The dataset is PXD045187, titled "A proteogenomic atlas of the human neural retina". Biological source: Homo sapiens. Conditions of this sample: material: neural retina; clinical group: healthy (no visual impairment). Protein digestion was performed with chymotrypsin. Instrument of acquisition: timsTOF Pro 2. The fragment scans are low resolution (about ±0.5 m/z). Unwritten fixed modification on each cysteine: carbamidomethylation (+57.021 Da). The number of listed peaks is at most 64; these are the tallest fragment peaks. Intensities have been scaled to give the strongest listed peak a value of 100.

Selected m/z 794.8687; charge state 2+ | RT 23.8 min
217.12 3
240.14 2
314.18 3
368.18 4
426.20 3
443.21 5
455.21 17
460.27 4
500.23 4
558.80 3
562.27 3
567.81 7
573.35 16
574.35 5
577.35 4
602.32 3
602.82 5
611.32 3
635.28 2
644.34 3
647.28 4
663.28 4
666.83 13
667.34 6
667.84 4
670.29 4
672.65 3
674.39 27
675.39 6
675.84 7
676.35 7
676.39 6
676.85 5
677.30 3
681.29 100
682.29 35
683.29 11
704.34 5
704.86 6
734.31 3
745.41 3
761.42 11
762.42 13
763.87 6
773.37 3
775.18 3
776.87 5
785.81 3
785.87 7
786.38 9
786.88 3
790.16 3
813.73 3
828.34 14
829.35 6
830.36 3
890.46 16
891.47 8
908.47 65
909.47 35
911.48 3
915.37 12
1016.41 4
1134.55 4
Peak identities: 368.18 (y3 +EGY), 455.21 (y4 +S), 681.29 (y6 +PE), 828.34 (y7 +F), 915.37 (y8 +S), 1016.41 (y9 +T), 460.27 (b4), 573.35 (b5 +I), 674.39 (b6 +T), 761.42 (b7 +S), 908.47 (b8 +F), 1134.55 (b10 +PE), 663.28 (y6-H2O), 314.18 (b3-H2O), 443.21 (b4-NH3), 890.46 (b8-H2O), 666.83 (b12-H2O²⁺), 785.87 (precursor-H2O²⁺), 574.35 (b5 M+1), 675.39 (b6 M+1), 682.29 (y6 M+1), 829.35 (y7 M+1), 909.47 (b8 M+1)
Peptide candidates:
- TTEKITSFPESEGY (0.99)
Modifications: none
Elemental formula: C70H105N15O27
Precursor mass error: -4.8 ppm
Intensity explained: 68%
Cleavages seen: 7 of 13
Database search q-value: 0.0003
Specificity: one end was not made by the enzyme